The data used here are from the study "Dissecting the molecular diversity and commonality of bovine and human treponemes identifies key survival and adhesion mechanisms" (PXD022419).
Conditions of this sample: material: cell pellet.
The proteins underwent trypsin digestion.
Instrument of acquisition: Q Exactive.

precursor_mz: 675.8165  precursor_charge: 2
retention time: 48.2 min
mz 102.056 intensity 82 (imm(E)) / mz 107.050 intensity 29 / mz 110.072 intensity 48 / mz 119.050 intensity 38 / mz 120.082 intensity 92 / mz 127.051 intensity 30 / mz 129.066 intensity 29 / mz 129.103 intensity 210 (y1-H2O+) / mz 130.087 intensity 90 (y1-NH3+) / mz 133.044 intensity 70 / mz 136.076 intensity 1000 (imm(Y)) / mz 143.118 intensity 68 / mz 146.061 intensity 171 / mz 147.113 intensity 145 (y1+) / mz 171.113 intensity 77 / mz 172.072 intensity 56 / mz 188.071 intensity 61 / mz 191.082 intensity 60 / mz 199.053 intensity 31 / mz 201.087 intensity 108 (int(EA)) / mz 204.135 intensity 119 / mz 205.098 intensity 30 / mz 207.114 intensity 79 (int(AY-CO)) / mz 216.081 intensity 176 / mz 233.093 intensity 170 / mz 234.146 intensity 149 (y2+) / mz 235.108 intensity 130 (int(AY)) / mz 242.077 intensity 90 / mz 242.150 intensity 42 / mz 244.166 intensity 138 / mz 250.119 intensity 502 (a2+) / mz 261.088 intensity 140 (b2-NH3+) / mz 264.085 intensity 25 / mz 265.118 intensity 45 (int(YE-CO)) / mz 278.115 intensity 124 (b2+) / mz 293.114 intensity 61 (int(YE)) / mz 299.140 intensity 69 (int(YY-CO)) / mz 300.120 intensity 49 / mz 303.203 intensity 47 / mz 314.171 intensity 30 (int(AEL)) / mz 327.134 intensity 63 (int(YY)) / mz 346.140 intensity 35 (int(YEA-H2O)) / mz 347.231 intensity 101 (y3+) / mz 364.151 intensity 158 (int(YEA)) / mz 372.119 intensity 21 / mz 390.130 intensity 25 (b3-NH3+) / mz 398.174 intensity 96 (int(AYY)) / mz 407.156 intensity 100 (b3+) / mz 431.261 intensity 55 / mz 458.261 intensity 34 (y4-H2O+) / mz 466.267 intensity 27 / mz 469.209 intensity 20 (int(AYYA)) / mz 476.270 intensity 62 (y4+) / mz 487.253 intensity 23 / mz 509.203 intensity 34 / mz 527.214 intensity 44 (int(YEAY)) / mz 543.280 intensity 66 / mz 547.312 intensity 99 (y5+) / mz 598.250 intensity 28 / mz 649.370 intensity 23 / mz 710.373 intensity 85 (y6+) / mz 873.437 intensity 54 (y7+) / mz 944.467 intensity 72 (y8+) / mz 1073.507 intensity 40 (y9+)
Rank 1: NYEAYYAELSK
Match confidence: confident
Alternative assignments: none
Modified residues: none | Elemental formula: C62H87N13O21 | Bond coverage: 9 of 10 | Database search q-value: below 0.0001